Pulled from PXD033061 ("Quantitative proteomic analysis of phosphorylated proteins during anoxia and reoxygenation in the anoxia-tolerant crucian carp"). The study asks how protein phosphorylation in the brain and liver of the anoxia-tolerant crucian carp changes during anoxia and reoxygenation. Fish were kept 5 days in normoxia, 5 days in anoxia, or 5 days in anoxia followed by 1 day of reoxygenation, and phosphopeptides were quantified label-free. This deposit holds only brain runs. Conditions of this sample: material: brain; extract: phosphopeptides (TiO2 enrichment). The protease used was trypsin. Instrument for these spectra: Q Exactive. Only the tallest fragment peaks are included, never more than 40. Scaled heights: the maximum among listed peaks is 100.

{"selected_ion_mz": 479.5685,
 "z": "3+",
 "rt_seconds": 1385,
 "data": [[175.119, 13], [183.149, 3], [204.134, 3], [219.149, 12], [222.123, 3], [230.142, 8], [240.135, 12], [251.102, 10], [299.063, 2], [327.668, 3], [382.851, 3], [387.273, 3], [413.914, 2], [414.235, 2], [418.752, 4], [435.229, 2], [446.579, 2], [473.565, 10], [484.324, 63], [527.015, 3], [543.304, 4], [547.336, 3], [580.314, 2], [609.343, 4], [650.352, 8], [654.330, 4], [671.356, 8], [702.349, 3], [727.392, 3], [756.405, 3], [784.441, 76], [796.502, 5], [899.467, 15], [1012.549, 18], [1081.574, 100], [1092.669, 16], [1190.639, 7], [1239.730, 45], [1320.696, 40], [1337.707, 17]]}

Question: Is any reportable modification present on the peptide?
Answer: Yes, this peptide carries phosphorylation on S3.

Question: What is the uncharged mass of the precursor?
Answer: 1435.684 Da, obtained as 3 × (m/z − 1.00728).

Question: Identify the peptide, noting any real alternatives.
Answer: EKS(ph)LDLPDRQR (confidence 99%)

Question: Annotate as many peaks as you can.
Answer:
| m/z | ion |
|---|---|
| 175.12 | y1+ |
| 230.14 | y3++ |
| 671.36 | y5+ |
| 784.44 | y6+ |
| 899.47 | y7+ |
| 1012.55 | y8+ |
| 654.33 | y10++ |
| 327.67 | y5-NH3++ |
| 1081.57 | y9-H3PO4+ |
| 240.14 | b2-H2O+ |
| 473.57 | p-H2O+++ |

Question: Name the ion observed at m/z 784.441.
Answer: The ion observed at m/z 784.441 is y6+. It represents the last 6 residues (LPDRQR), charge 1+.

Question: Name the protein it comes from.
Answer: Disks large-associated protein 2-like isoform X3 (LOC113095751, A0A6P6P7B1, Carassius auratus), residues 1041 to 1051 (shared; other genes: 1).

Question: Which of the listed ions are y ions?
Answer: y1, y3, y5, y6, y7, y8 and y10.

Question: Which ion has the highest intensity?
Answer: The annotation at m/z 1081.574 is y9-H3PO4+, which stands for the last 9 residues (SLDLPDRQR), charge 1+ after loss of phosphoric acid.